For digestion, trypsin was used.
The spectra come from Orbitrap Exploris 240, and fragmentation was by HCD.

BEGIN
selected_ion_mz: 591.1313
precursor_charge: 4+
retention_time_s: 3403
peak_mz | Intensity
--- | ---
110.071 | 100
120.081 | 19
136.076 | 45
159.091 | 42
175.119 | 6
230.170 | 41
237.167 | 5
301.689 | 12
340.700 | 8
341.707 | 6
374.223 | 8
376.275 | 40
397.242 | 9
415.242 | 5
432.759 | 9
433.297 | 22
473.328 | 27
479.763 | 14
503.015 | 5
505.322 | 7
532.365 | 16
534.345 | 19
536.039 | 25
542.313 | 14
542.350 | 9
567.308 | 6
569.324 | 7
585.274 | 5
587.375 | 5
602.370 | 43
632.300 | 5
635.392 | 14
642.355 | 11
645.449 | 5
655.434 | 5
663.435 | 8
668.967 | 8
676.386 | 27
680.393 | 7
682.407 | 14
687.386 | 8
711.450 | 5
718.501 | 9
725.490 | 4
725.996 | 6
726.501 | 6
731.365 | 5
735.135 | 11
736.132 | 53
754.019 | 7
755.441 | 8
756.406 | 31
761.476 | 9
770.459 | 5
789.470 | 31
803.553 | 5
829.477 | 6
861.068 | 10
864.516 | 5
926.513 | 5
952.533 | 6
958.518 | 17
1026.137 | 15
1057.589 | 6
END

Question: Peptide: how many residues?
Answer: The peptide has 14 residues.

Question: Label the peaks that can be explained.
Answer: 376.275 is y1, 668.967 is y5²⁺, 718.501 is y6²⁺, 754.019 is y7²⁺, 503.015 is y7³⁺, 803.553 is y8²⁺, 536.039 is y8³⁺, 861.068 is y9²⁺, 663.435 is y12³⁺, 374.223 is b2, 542.313 is b4, 756.406 is b6, 926.513 is b8, 120.081 is immonium F, 230.170 is tag ion

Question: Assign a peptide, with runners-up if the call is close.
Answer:
#1 (tmt)-GSPAVDVAVK(tmt)VFK(tmt)K(tmt) (0.99)
Probably mixed in: (tmt)-EIFGLYGQTTGK(tmt), charge 3, m/z 591.34; its peaks: 433.297 is y2, 534.345 is y3, 635.392 is y4, 676.386 is b4, 789.470 is b5, 952.533 is b6